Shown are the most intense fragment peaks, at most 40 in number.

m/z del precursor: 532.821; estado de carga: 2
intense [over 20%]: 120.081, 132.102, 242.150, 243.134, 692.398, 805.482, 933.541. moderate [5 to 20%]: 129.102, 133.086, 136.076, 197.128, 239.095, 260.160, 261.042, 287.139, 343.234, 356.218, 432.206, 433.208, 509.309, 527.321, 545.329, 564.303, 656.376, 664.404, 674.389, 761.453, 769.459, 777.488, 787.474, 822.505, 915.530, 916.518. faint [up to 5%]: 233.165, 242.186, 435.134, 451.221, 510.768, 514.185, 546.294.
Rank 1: KLTTTFLQI (secure)
Formula: C50H85N11O14
Calculated monoisotopic mass: 1063.6277 Da
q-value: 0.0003
Protein: StAR-related lipid transfer protein 8 (STARD8, Q92502)
Organism: Homo sapiens
Residues the ladder does not order: K1-L2
Marked peaks: 132.102: y1, 260.160: y2, 242.186: b2, 343.234: b3, 545.329: b5, 692.398: b6, 805.482: b7, 933.541: b8, 242.150: y2-H2O, 243.134: y2-NH3, 356.218: y3-NH3, 527.321: b5-H2O, 674.389: b6-H2O, 787.474: b7-H2O, 915.530: b8-H2O, 916.518: b8-NH3, 664.404: a6, 777.488: a7, 451.221: internal TTTF, 120.081: Imm-F

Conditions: The sample material stems from Homo sapiens. The samples were not digested with a protease. Spectra were recorded on Orbitrap Fusion Lumos using HCD fragmentation.